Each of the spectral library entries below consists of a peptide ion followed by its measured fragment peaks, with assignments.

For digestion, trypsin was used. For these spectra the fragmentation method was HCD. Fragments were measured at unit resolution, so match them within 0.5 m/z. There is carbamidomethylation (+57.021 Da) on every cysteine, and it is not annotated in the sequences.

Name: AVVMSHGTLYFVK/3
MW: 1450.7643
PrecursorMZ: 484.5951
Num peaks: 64
129.10 19 y1-H2O
130.12 26 y1-NH3
136.09 12 immonium Y
143.13 100 a2
143.61 3
144.15 9
147.09 24 y1
155.10 14
171.11 26 b2
178.06 4
179.04 3
195.12 5
197.08 6 y3²⁺
199.12 4
203.07 18
208.12 3
219.10 5
225.12 10
231.15 3
246.18 13 y2
247.10 3
254.14 4
283.13 3
311.15 4
356.19 3
383.16 3
393.27 6 y3
409.21 3
427.30 3
496.27 6
517.52 3
526.35 6 y9²⁺
526.82 4
554.38 3
556.29 8 y4
572.26 8
595.34 3
613.28 4
659.31 7
660.32 4
669.41 4 y5
691.37 3
708.36 5
719.40 6
720.44 3
726.45 9
727.42 6
770.47 4 y6
771.45 3
772.42 4
788.47 3
790.46 7
791.44 4
806.42 5
807.42 3
827.54 18 y7
828.50 12 y7 13C
829.58 3
889.49 7
890.46 4
1036.62 4
1037.56 4
1051.68 6 y9
1052.66 5 y9 13C
Probability correct: 99%